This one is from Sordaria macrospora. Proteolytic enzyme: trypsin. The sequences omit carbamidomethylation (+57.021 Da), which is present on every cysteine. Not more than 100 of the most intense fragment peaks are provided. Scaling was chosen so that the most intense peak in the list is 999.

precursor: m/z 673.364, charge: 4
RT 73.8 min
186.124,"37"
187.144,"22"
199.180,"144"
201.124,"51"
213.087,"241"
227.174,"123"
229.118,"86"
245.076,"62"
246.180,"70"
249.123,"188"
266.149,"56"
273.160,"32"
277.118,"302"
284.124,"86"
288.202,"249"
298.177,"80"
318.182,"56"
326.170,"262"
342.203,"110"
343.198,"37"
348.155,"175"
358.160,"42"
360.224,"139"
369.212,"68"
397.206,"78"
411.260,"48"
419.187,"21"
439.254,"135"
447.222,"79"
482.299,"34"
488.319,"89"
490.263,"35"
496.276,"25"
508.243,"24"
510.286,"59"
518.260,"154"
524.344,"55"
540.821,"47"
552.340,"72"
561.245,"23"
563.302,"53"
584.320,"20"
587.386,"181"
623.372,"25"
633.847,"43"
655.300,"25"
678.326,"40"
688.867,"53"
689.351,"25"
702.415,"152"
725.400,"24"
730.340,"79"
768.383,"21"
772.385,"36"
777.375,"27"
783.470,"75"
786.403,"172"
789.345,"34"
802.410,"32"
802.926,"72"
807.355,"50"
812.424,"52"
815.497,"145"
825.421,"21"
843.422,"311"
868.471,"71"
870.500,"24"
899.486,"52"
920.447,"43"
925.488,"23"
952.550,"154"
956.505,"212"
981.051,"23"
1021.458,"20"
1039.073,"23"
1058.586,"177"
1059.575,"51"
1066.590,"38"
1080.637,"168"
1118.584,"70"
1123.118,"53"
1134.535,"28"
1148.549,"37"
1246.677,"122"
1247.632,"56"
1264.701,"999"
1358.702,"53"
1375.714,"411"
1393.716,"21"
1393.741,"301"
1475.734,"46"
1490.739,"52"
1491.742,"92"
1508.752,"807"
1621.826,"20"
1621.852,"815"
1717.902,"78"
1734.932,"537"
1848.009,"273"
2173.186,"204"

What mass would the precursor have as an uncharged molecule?
2689.427 Da [(m/z − 1.00728) × 4].

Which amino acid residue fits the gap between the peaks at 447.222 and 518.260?
The peaks are 71.038 apart, matching alanine (A) with residue mass 71.037.

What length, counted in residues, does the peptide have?
Number of residues: 24.

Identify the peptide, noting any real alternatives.
AVFEAPDILLLDEPTNHLDVKNVK [99%]

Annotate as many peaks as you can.
1264.701 = y11, 1621.852 = y14, 1508.752 = y13, 1734.932 = y15, 1375.714 = y12-H2O, 843.422 = b8, 277.118 = internal-FE, 1393.741 = y12, 1848.009 = y16, 326.170 = internal-PDI, 213.087 = internal-PD, 956.505 = b9, 2173.186 = y19, 249.123 = internal-FE-CO, 587.386 = y5, 348.155 = internal-FEA, 518.260 = b5, 952.550 = y8, 702.415 = y6, 815.497 = y7, 199.180 = internal-IL-CO, 360.224 = y3, 439.254 = internal-PDIL, 227.174 = internal-IL, 1246.677 = y11-H2O, 342.203 = internal-DIL, 1491.742 = y13-NH3, 488.319 = y4, 229.118 = internal-DI, 284.124 = internal-APD, 447.222 = b4, 730.340 = b7, 397.206 = internal-APDI, 1717.902 = y15-NH3, 802.926 = y14-NH3^2, 552.340 = internal-PDILL, 246.180 = y2, 245.076 = internal-DE, 318.182 = b3, 688.867 = y12-NH3^2, 1490.739 = y13-H2O, 201.124 = internal-DI-CO, 358.160 = internal-LDE, 1066.590 = y9, 343.198 = y3-NH3, 490.263 = a5, 981.051 = y17^2, 825.421 = b8-H2O, 584.320 = y10^2

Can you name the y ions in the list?
y2, y3, y4, y5, y6, y7, y8, y9, y10, y11, y12, y13, y14, y15, y16, y17 and y19.

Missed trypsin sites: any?
Missed cleavages: 1; C-terminal to K21.

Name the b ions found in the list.
b3, b4, b5, b7, b8 and b9.

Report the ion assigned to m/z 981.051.
Peak m/z 981.051 -> y17^2: the last 17 residues (ILLLDEPTNHLDVKNVK), charge 2+.